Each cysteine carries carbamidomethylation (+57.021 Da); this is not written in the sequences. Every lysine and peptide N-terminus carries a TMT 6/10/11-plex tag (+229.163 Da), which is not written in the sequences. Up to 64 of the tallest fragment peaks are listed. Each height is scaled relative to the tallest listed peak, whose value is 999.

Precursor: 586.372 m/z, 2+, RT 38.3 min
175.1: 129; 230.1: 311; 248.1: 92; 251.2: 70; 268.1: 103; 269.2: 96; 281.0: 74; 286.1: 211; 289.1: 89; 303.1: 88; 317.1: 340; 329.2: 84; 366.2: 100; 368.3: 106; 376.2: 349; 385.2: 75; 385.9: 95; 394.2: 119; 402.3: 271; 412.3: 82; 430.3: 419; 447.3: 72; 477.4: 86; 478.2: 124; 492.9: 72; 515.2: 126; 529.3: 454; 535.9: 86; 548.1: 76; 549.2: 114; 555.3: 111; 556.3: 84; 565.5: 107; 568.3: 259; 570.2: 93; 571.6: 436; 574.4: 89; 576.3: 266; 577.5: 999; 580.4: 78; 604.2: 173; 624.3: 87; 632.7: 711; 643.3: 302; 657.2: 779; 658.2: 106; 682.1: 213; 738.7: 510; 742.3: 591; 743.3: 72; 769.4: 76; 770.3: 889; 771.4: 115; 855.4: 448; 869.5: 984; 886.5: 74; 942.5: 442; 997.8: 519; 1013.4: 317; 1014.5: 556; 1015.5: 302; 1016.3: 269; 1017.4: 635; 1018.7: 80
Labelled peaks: 175.1 -> y1 +R | 303.1 -> y2 +Q | 515.2 -> y4 +LV | 643.3 -> y5 +Q | 742.3 -> y6 +V | 855.4 -> y7 +I | 317.1 -> b1 +S | 430.3 -> b2 +I | 529.3 -> b3 +V | 657.2 -> b4 +Q | 770.3 -> b5 +L | 869.5 -> b6 +V | 286.1 -> y2-NH3 | 385.2 -> y3-NH3 | 412.3 -> b2-H2O | 289.1 -> a1 | 402.3 -> y3 or a2 | 577.5 -> prec-H2O^2 | 658.2 -> b4+i | 743.3 -> y6+i | 771.4 -> b5+i
Interpretation: SIVQLVQR
Assignment confidence: 0.99
Formula: C49[13C]4H95N14[15N]O14 | Observed mass: 1170.729 Da | Termini: one end was not made by the enzyme

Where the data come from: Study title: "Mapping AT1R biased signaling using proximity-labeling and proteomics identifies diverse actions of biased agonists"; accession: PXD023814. The sample was sourced from Homo sapiens. Experimental condition: material: cells (streptavidin-enriched proximity-labeled proteins); genotype: doxycycline-inducible AT1R-APEX overexpression; extract: biotin-streptavidin enrichment; method: TMT multiplexed labeling, Orbitrap. Proteins were subjected to digestion with trypsin. MS2 fragmentation method: CID. MS2 resolution: low (0.5 m/z tolerance).